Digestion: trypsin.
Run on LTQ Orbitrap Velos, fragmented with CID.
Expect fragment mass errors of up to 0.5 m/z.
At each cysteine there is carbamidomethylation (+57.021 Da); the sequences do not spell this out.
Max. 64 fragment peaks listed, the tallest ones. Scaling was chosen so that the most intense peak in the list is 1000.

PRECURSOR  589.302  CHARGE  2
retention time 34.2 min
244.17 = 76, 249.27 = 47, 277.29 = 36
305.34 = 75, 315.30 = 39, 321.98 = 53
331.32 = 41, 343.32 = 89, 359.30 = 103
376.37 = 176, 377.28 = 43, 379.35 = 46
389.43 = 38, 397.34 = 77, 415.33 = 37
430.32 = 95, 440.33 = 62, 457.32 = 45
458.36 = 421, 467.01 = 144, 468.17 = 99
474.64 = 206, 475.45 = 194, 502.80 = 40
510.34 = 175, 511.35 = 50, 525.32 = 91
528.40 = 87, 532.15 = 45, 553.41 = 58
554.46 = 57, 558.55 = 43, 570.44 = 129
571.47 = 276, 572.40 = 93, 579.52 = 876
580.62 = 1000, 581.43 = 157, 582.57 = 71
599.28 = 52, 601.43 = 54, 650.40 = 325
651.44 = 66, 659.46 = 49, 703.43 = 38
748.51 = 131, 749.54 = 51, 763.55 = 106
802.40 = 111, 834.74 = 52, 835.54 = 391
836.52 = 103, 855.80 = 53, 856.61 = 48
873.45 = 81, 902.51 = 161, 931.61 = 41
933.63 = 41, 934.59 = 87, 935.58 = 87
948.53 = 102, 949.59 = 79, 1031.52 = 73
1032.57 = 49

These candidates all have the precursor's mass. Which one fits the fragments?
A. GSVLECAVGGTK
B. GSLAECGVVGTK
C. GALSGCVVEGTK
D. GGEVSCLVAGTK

It's D: GGEVSCLVAGTK. Ion types: b and y; matched: 7 for A, 4 for B, 4 for C and 15 for D.

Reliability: 99%
Peak identities:
m/z 244.17: b3
m/z 305.34: y3
m/z 315.30: a4
m/z 343.32: b4
m/z 359.30: y4-NH3
m/z 376.37: y4
m/z 377.28: y4 isotope
m/z 430.32: b5
m/z 457.32: y5-H2O
m/z 458.36: y5-NH3
m/z 570.44: y6-H2O
m/z 571.47: y6-NH3
m/z 572.40: y6-NH3 isotope
m/z 580.62: precursor-H2O 2+
m/z 703.43: b7
m/z 748.51: y7
m/z 749.54: y7 isotope
m/z 802.40: b8
m/z 835.54: y8
m/z 836.52: y8 isotope
m/z 873.45: b9
m/z 902.51: a10
m/z 934.59: y9
m/z 1031.52: b11
m/z 1032.57: b11 isotope